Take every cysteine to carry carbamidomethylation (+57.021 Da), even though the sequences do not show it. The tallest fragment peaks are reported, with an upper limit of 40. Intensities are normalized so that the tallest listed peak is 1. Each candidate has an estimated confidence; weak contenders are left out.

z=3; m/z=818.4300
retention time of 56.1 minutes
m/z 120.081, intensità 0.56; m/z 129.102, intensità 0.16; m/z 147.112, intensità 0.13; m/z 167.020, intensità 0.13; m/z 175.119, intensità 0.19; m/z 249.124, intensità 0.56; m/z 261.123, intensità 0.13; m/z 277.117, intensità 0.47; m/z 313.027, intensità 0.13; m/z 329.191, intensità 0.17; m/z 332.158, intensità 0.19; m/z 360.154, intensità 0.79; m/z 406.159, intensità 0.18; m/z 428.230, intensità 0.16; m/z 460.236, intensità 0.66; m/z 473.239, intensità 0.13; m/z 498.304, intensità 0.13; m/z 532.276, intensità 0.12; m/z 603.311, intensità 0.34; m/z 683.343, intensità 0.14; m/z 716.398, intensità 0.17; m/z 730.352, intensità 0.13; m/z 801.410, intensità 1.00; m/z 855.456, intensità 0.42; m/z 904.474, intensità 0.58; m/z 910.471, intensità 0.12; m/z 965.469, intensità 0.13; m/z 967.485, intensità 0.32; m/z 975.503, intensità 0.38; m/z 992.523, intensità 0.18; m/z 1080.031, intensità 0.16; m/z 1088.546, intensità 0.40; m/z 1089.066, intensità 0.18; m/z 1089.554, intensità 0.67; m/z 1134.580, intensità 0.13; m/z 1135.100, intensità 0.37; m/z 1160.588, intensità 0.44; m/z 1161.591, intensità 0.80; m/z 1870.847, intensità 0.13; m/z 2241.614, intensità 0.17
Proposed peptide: PSPGDVEAIKNAIANASTLAEVER isolated at M+1
Posterior probability: 85%
Other candidates: none in contention
Modified residues: none
Molecular formula: C104H174N30O38
Calculated mass: 2451.2605 Da
Bonds covered: 9 of 23
Organism: Homo sapiens
Order not shown by the fragments: P1-S2, P3-I13, S17-T18, E21-E23
Ion assignments:
- b12-H2O, 1161.59
- y10, 1089.55
- y8, 904.47
- y11, 1160.59
- y9, 975.50
- y5, 603.31
- y1, 175.12
- y6, 716.40
- y22++, 1134.58
- y4, 532.28

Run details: The sample originates from Homo sapiens. Spectra were acquired by HCD fragmentation.